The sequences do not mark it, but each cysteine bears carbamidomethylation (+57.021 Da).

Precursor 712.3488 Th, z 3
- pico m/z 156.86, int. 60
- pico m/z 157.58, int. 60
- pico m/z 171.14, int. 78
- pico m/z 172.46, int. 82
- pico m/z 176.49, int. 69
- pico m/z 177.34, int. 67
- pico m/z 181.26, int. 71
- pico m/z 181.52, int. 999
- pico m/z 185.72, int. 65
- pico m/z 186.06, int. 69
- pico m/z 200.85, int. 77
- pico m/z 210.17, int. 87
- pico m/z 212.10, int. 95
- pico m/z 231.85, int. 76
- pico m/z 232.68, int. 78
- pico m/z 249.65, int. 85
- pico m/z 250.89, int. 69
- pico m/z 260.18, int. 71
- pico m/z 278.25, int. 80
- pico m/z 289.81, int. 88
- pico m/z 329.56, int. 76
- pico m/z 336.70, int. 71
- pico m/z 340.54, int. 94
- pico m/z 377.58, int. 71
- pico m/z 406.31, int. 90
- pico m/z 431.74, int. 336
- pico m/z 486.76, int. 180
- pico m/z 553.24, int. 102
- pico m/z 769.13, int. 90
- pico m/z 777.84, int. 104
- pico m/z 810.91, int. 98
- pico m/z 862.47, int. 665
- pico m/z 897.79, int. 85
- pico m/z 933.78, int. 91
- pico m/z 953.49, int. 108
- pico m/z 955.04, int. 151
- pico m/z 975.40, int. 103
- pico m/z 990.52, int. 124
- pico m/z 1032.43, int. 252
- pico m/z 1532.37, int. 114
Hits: {"ALDESCGELGIQPVESFVGK": "toss-up"}
Measured neutral mass: 2134.025 Da
Marked peaks: y8 (862.47) | y8(2+) (431.74) | b10 (1032.43) | y9-18(2+) (486.76) | y9 (990.52) | b9 (975.40)

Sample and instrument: Biological source: Chlamydomonas reinhardtii. Proteins were proteolysed with trypsin. Mass spectrometer: Orbitrap Eclipse.